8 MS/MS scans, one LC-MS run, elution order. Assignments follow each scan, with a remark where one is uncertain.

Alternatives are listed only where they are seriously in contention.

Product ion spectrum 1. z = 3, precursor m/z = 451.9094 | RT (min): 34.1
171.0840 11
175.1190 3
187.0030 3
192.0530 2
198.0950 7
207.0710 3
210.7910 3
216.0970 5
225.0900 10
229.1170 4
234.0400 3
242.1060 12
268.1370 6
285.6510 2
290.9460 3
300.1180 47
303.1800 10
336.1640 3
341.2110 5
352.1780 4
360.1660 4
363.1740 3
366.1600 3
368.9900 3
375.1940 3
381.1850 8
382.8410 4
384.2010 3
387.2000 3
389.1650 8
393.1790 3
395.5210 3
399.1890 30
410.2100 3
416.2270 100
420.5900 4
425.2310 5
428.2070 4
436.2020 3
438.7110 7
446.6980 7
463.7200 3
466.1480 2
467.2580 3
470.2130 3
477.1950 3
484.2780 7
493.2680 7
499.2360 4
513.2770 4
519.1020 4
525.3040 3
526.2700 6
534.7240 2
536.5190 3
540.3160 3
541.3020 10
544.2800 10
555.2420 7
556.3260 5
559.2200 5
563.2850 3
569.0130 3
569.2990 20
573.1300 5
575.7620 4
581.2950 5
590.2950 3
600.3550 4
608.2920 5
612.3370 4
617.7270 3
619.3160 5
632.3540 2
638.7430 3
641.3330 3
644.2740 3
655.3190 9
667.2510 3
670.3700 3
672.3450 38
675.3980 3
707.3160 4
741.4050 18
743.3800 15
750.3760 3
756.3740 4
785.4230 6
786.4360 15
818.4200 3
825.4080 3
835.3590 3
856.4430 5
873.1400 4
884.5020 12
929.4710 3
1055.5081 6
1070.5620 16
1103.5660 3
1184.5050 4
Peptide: GIP[Oxidation]GEVLGAQP[Oxidation]GAR
Certainty: favoured
Runners-up: nothing close
Fragment assignments: 175.1190 = y(1); 303.1800 = y(3); 416.2270 = y(4); 544.2800 = y(5); 672.3450 = y(7); 785.4230 = y(8); 884.5020 = y(9); 1070.5620 = y(11); 569.2990 = b(6); 655.3190 = y(7)-NH3; 541.3020 = a(6); 300.1180 = P[Oxidation]GE internal; 399.1890 = P[Oxidation]GEV internal

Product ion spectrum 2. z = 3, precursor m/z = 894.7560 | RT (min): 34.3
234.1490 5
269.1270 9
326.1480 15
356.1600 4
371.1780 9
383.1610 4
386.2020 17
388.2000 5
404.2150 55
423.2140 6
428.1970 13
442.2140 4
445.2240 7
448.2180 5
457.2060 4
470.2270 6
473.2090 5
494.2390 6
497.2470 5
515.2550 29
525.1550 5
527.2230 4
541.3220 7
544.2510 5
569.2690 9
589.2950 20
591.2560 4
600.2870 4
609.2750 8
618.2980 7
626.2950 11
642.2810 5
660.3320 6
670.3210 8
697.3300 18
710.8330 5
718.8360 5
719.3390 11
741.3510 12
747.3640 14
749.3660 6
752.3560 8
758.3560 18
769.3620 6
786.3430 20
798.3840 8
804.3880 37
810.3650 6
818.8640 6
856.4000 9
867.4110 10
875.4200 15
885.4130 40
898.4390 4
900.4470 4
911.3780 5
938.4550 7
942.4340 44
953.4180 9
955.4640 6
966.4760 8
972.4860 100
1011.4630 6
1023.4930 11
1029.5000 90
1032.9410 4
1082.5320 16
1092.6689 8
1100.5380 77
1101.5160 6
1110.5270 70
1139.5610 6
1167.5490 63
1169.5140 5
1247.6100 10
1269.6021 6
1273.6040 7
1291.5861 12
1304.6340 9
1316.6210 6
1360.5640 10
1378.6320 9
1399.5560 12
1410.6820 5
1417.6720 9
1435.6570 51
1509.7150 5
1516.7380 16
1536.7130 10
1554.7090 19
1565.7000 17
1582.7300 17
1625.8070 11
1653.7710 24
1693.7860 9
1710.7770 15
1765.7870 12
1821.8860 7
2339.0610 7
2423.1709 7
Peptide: GSP[Oxidation]GERGEVGPAGPNGFAGP[Oxidation]AGSAGQP[Oxidation]GAK
Certainty: outside chance
Runners-up: nothing close
Fragment assignments: 972.4860 = y(11); 1029.5000 = y(12); 515.2550 = y(12) 2+; 1100.5380 = y(13); 1247.6100 = y(14); 1304.6340 = y(15); 758.3560 = y(17) 2+; 1269.6021 = y(28) 2+; 600.2870 = b(6); 786.3430 = b(8); 885.4130 = b(9); 942.4340 = b(10); 1110.5270 = b(12); 1167.5490 = b(13); 1378.6320 = b(15); 1435.6570 = b(16); 1582.7300 = b(17); 1653.7710 = b(18); 1710.7770 = b(19); 955.4640 = y(11)-NH3; 1082.5320 = y(13)-H2O; 749.3660 = y(17)-H2O 2+; 867.4110 = b(9)-H2O; 1417.6720 = b(16)-H2O; 1565.7000 = b(17)-NH3; 818.8640 = b(18)-NH3 2+; 1693.7860 = b(19)-NH3; 1011.4630 = b(23)-NH3 2+; 269.1270 = GPN internal; 326.1480 = GPNG internal; 356.1600 = GQP[Oxidation]G internal; 457.2060 = P[Oxidation]AGSAG internal; 494.2390 = PAGPNG internal; 544.2510 = PNGFAG internal

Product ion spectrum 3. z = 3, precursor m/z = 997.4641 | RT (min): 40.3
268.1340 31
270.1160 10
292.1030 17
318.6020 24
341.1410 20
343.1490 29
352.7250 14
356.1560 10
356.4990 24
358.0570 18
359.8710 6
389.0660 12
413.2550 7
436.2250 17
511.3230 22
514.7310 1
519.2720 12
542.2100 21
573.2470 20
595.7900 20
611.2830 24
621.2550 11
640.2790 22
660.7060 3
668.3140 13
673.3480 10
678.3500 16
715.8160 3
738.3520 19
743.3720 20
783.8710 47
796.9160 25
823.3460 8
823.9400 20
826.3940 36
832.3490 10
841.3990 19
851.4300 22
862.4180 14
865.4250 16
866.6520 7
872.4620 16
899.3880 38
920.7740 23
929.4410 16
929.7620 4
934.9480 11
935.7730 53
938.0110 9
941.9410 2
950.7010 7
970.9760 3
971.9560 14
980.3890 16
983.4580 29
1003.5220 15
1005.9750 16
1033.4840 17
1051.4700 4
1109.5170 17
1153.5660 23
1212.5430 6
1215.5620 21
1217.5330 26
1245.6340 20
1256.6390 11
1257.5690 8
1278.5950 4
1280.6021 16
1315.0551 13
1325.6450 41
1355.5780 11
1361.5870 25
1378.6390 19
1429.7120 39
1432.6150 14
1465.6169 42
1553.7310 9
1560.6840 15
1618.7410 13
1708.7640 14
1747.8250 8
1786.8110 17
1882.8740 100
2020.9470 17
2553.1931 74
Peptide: no confident match

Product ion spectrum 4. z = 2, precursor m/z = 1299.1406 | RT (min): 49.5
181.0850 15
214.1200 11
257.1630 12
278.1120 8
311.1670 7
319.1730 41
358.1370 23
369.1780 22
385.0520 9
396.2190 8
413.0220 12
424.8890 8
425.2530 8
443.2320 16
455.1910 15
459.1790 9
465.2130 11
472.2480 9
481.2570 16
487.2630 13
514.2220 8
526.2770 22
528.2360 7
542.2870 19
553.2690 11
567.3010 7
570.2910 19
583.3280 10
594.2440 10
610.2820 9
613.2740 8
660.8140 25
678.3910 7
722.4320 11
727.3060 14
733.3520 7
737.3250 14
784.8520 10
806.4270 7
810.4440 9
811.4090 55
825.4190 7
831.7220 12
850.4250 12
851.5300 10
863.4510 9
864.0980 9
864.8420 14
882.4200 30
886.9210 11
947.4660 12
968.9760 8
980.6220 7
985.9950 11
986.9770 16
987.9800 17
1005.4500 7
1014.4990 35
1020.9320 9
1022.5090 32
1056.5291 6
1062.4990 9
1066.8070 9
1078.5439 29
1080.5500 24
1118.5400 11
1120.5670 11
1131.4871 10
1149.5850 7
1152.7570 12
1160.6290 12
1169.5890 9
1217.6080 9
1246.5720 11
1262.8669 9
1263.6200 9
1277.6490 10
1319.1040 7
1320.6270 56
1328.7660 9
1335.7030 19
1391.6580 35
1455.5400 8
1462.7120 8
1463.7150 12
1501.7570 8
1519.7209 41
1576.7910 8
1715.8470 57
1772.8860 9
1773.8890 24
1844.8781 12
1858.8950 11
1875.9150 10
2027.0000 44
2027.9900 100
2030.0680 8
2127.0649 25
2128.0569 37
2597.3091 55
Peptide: GENGIVGPTGPVGAAGPSGPNGPP[Oxidation]GPAGSR
Certainty: favoured
Runners-up: nothing close
Fragment assignments: 319.1730 = y(3); 487.2630 = y(5); 811.4090 = y(9); 1022.5090 = y(11); 1263.6200 = y(14); 1320.6270 = y(15); 660.8140 = y(15) 2+; 1391.6580 = y(16); 1462.7120 = y(17); 1519.7209 = y(18); 1715.8470 = y(20); 1772.8860 = y(21); 886.9210 = y(21) 2+; 985.9950 = y(23) 2+; 2027.9900 = y(24); 1014.4990 = y(24) 2+; 2127.0649 = y(25); 1120.5670 = y(26) 2+; 358.1370 = b(4); 570.2910 = b(6); 825.4190 = b(9); 882.4200 = b(10); 1078.5439 = b(12); 1277.6490 = b(15); 526.2770 = y(6)-H2O; 1062.4990 = y(12)-NH3; 1246.5720 = y(14)-NH3; 553.2690 = b(6)-NH3; 610.2820 = b(7)-NH3; 1118.5400 = b(13)-NH3; 1501.7570 = b(18)-NH3; 1463.7150 = y(17) isotope; 2128.0569 = y(25) isotope

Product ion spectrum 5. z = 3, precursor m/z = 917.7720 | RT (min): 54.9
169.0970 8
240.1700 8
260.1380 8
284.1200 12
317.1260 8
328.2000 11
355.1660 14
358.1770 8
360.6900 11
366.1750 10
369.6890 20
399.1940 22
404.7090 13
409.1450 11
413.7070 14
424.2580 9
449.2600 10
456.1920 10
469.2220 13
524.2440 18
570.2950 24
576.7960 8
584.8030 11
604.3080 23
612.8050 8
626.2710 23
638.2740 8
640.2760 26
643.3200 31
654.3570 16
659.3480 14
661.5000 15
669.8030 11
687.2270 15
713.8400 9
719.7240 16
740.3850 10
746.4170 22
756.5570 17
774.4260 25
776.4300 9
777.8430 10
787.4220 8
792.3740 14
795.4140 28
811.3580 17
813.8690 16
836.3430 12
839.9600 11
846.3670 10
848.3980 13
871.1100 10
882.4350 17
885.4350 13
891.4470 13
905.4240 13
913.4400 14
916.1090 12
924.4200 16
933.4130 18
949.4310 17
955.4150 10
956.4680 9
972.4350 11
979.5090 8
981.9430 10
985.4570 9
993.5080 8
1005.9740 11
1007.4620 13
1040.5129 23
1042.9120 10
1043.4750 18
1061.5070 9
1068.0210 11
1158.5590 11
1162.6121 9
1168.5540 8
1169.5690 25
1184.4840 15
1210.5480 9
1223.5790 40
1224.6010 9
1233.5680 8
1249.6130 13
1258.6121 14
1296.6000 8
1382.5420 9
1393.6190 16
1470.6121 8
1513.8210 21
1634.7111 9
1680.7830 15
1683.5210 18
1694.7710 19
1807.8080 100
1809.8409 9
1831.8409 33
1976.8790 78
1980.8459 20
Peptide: GFTGLQGLP[Oxidation]GP[Oxidation]P[Oxidation]GPSGDQGTSGPAGPSGPR
Certainty: outside chance
Runners-up: GFTGLQGLP[Oxidation]GPP[Oxidation]GP[Oxidation]SGDQGTSGPAGPSGPR - outside chance
Fragment assignments, assuming the first: 570.2950 = y(6); 795.4140 = y(9); 882.4350 = y(10); 1040.5129 = y(12); 1168.5540 = y(13); 1694.7710 = y(19); 1807.8080 = y(20); 1223.5790 = y(27) 2+; 604.3080 = b(6); 774.4260 = b(8); 399.1940 = y(4)-NH3; 360.6900 = y(8)-H2O 2+; 924.4200 = y(21)-NH3 2+; 643.3200 = b(7)-H2O; 746.4170 = a(8)

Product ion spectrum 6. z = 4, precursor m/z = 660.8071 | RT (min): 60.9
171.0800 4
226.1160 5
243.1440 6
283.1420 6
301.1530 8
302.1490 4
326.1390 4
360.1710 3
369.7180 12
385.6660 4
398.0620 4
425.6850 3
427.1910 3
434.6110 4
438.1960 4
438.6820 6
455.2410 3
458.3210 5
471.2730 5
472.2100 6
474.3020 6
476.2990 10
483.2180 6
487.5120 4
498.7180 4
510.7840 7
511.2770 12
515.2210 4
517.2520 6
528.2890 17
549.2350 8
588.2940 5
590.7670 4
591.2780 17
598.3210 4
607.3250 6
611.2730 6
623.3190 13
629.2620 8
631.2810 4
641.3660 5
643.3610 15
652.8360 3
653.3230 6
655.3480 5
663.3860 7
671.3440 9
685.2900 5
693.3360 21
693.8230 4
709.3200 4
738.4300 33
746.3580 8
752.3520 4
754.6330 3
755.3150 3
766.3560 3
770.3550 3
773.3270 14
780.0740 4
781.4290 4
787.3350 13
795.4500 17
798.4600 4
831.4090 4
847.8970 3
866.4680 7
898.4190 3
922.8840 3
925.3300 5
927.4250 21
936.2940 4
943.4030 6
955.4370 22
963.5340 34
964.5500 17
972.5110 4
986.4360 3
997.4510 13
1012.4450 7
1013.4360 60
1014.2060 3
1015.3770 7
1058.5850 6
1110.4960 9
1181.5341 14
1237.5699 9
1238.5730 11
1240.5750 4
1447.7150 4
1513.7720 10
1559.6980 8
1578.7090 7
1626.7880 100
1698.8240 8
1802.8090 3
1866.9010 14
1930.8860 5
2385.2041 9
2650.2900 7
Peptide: GDRGENGSP[Oxidation]GAP[Oxidation]GAP[Oxidation]GHP[Oxidation]GP[Oxidation]PGPVGPSGK
Certainty: outside chance
Runners-up: GDRGENGSP[Oxidation]GAP[Oxidation]GAP[Oxidation]GHP[Oxidation]GPP[Oxidation]GPVGPSGK - outside chance
Fragment assignments, assuming the first: 641.3660 = y(7); 795.4500 = y(9); 693.3360 = y(15) 2+; 1626.7880 = y(18); 752.3520 = y(25) 3+; 515.2210 = b(5); 629.2620 = b(6); 773.3270 = b(8); 943.4030 = b(10); 755.3150 = b(8)-H2O; 498.7180 = b(11)-H2O 2+; 483.2180 = P[Oxidation]GAP[Oxidation]GA internal

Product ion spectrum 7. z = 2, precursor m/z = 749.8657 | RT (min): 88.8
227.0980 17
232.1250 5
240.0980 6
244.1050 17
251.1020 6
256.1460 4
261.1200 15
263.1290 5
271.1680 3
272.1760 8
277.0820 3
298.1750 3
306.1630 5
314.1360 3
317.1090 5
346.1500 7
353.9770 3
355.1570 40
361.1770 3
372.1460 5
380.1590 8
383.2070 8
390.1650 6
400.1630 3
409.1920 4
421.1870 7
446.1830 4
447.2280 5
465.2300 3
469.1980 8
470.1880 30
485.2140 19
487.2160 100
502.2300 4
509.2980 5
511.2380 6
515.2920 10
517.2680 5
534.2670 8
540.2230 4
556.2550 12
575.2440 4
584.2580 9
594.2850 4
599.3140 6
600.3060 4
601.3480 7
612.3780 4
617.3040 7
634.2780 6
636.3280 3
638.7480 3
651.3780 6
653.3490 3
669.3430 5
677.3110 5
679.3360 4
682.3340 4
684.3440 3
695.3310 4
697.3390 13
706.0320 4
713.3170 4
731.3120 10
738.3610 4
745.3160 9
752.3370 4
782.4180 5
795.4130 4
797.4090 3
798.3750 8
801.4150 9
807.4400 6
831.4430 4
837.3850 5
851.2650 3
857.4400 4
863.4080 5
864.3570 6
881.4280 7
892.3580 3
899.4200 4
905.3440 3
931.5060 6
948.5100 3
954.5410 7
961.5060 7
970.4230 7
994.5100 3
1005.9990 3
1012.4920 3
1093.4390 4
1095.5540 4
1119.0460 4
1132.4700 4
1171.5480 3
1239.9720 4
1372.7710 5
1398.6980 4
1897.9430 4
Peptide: YSFWLTTIPEQN
Certainty: secure
Runners-up: nothing close
Residues whose order the peaks leave open: Y1-S2, F3-W4, Q11-N12
Fragment assignments: 261.1200 = y(2); 390.1650 = y(3); 487.2160 = y(4); 600.3060 = y(5); 251.1020 = b(2); 584.2580 = b(4); 697.3390 = b(5); 798.3750 = b(6); 899.4200 = b(7); 372.1460 = y(3)-H2O; 469.1980 = y(4)-H2O; 470.1880 = y(4)-NH3; 380.1590 = b(3)-H2O; 679.3360 = b(5)-H2O; 881.4280 = b(7)-H2O; 994.5100 = b(8)-H2O; 556.2550 = a(4); 669.3430 = a(5); 421.1870 = SFW internal

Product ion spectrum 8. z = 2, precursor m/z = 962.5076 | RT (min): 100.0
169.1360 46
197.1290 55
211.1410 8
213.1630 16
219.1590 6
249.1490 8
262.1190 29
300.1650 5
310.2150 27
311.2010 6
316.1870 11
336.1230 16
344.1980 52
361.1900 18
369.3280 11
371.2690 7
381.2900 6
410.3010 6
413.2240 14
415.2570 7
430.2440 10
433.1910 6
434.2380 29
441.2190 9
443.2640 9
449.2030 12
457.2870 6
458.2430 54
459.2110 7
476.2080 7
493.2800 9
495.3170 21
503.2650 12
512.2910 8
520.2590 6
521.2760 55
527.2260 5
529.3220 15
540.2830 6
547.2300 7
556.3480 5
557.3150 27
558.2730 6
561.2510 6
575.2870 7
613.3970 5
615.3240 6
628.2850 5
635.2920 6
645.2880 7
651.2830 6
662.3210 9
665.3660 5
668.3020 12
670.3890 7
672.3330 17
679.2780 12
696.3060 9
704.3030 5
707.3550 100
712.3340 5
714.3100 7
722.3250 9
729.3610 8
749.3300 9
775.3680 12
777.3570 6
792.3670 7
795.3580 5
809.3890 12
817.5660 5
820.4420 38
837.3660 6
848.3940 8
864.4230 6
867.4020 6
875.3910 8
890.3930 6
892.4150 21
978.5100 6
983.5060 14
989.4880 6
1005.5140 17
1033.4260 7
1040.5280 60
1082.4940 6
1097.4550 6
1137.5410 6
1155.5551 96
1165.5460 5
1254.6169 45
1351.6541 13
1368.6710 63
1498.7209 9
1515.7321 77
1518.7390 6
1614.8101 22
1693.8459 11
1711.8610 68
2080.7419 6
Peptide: VLPVFNVDGYIWSWTK
Certainty: secure
Runners-up: nothing close
Residues whose order the peaks leave open: V1-L2, W14-K16
Fragment assignments: 434.2380 = y(3); 521.2760 = y(4); 707.3550 = y(5); 820.4420 = y(6); 983.5060 = y(7); 1040.5280 = y(8); 1155.5551 = y(9); 1254.6169 = y(10); 1368.6710 = y(11); 1515.7321 = y(12); 1614.8101 = y(13); 1711.8610 = y(14); 213.1630 = b(2); 310.2150 = b(3); 556.3480 = b(5); 503.2650 = y(4)-H2O; 1137.5410 = y(9)-H2O; 1351.6541 = y(11)-NH3; 1498.7209 = y(12)-NH3; 1693.8459 = y(14)-H2O; 169.1360 = PV-CO internal; 197.1290 = PV internal; 262.1190 = FN internal; 336.1230 = DGY internal; 344.1980 = PVF internal; 361.1900 = VFN internal; 449.2030 = DGYI internal; 457.2870 = LPVF internal; 458.2430 = PVFN internal; 520.2590 = GYIW internal; 557.3150 = PVFNV internal; 561.2510 = WSWT internal

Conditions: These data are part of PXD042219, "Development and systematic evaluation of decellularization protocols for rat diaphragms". Species: Rattus norvegicus. Digestion was done with trypsin. Instrument: impact II.